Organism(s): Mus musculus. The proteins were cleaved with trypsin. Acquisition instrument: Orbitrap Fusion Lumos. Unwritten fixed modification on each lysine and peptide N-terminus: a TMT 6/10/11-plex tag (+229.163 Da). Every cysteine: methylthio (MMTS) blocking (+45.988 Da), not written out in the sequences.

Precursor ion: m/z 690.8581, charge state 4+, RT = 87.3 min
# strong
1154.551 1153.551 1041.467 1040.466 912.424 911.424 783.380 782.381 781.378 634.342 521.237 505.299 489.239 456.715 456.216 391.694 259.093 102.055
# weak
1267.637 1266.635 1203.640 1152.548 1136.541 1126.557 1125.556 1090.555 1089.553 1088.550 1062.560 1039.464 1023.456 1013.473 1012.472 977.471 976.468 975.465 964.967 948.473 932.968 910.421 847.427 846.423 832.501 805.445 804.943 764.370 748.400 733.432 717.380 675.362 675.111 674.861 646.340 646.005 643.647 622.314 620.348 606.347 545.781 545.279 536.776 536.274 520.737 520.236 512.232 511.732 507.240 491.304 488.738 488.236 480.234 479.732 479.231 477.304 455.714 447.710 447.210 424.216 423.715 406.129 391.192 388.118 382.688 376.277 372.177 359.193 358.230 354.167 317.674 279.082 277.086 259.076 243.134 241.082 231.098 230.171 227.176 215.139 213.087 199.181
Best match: QFEM[+15.9949]EELILELAAQVLEDK, carrying a calcium ion in place of two protons (+37.947 Da) at an undetermined site
ID confidence: 0.90
Source protein: Calsequestrin-1 (Casq1, O09165)
Protein positions: 84-102
Precursor neutral mass: 2759.403 Da
Labelled peaks: 634.342 b3, 102.055 imm E, 505.299 b2, 781.378 b4, 1039.464 b6, 358.230 b1, 620.348 y3, 376.277 y1, 910.421 b5, 975.465 b6-64, 733.432 y4, 491.304 y2, 675.111 p-64^4 M+1, 675.362 p-64^4 M+2, 1088.550 b7-64, 1152.548 b7, 230.171 cleaved tag, 674.861 p-64^4, 717.380 b4-64, 846.423 b5-64, 748.400 y11^2, 805.445 y12^2 M+1, 477.304 a2, 606.347 a3, 804.943 y12^2, 832.501 y5